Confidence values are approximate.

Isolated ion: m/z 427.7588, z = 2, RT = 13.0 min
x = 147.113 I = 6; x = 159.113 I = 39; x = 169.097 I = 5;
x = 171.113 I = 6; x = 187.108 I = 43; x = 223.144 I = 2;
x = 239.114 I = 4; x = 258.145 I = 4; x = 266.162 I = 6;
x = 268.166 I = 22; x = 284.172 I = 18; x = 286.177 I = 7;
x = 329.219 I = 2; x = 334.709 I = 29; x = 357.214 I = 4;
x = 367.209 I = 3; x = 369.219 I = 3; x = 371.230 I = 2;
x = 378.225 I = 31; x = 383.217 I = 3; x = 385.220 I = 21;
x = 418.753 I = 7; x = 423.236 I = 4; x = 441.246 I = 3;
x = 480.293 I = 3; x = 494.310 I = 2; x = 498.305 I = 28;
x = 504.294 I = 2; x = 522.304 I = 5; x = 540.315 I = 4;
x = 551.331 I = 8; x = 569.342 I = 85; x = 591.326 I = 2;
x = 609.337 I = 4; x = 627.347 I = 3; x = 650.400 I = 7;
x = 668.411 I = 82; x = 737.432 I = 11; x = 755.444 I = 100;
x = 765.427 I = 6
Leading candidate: VSVALTHK [99%]
PTMs: none
Mass error: +1.0 ppm
Cleavages seen: 7 of 7
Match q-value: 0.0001
Organism: Toxoplasma gondii
Measured neutral mass: 853.503 Da
Order not fixed by the main ion series: none
Peak annotations: [(147.11, "y1 +K"), (284.17, "y2 +H"), (385.22, "y3 +T"), (498.31, "y4 +L"), (569.34, "y5 +A"), (668.41, "y6 +V"), (334.71, "y6(2+)"), (755.44, "y7 +S"), (378.23, "y7(2+)"), (187.11, "b2 +VS"), (286.18, "b3 +V"), (357.21, "b4 +A"), (266.16, "y2-H2O"), (367.21, "y3-H2O"), (480.29, "y4-H2O"), (551.33, "y5-H2O"), (650.40, "y6-H2O"), (737.43, "y7-H2O"), (369.22, "y7-H2O(2+)"), (169.10, "b2-H2O"), (268.17, "b3-H2O"), (159.11, "a2"), (329.22, "a4"), (418.75, "parent-H2O(2+)"), (171.11, "VA internal"), (239.11, "TH internal"), (258.15, "SVA internal"), (371.23, "SVAL internal"), (423.24, "ALTH internal")]

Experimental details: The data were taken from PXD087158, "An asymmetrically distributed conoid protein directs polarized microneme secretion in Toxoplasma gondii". Source species: Toxoplasma gondii ME49. Biotinylated proteins enriched on streptavidin magnetic beads, separated by SDS-PAGE, in-gel reduced, alkylated and trypsin-digested; peptides analysed by LC-MS/MS on Orbitrap Astral and Orbitrap Eclipse. The sample: extract: streptavidin enrichment of biotinylated proteins, in-gel tryptic digest. Proteins were subjected to digestion with trypsin.